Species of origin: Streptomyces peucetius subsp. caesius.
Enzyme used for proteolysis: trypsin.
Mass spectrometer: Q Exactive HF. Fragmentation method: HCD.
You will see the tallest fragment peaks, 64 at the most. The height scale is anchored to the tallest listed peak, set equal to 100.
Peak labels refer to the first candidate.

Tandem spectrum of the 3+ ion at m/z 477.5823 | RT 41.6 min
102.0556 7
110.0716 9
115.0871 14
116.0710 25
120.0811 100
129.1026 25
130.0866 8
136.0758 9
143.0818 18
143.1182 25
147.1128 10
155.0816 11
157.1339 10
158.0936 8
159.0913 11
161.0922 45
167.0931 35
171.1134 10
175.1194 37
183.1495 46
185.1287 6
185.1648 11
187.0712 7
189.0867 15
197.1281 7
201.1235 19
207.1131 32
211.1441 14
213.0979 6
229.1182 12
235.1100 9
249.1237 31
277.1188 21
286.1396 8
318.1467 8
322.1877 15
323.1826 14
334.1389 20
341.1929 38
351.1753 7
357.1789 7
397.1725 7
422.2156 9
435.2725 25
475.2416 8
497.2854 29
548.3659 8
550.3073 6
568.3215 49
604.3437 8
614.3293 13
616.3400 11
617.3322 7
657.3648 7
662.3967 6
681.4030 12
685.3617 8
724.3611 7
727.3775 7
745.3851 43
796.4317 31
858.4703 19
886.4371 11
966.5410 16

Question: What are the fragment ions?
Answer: 102.0556 imm E, 110.0716 imm H, 120.0811 imm F, 129.1026 y1-H2O, 130.0866 y1-NH3, 147.1128 y1, 161.0922 a2, 189.0867 b2, 286.1396 int GID, 318.1467 b3-H2O, 323.1826 y2-H2O, 334.1389 int FEG, 341.1929 y2, 351.1753 int GVH[+57.0215], 357.1789 int DIAG, 422.2156 int AGVH[+57.0215], 497.2854 y4, 568.3215 y5, 681.4030 y6, 796.4317 y7, 966.5410 y9

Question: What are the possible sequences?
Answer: {"TSFEGIDIAGVH[+57.0215]K": 0.90}

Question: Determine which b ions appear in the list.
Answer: b2.

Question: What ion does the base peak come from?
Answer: Identity of m/z 120.0811: imm F - the immonium ion of phenylalanine.